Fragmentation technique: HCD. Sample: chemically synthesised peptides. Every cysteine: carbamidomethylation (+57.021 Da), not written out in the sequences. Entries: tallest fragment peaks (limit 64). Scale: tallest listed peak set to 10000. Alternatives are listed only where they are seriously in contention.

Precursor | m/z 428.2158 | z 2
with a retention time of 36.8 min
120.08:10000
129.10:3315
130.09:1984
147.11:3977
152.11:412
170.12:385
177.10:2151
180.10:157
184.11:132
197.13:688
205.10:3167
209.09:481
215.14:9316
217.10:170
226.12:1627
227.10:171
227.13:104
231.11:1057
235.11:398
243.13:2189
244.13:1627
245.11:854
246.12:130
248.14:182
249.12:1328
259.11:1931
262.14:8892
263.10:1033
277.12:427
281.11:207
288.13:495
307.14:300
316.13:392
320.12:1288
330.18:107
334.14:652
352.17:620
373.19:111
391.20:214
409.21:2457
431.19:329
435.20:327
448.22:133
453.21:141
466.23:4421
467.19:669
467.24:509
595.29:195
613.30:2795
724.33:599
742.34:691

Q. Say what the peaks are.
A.
147.11	y1+
262.14	y2+
409.21	y3+
466.23	y4+
613.30	y5+
742.34	y6+
243.13	b2+
129.10	y1-H2O+
130.09	y1-NH3+
244.13	y2-H2O+
245.11	y2-NH3+
391.20	y3-H2O+
448.22	y4-H2O+
595.29	y5-H2O+
724.33	y6-H2O+
215.14	a2+
177.10	internal FG-CO
205.10	internal FG
235.11	internal FD-CO
249.12	internal EF-CO
259.11	internal EF-H2O
263.10	internal FD
277.12	internal EF
316.13	internal EFG-H2O
320.12	internal GFD
334.14	internal EFG
352.17	internal FGF
467.19	internal FGFD
120.08	imm(F)

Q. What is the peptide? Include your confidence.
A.
* LEFGFDK | very strong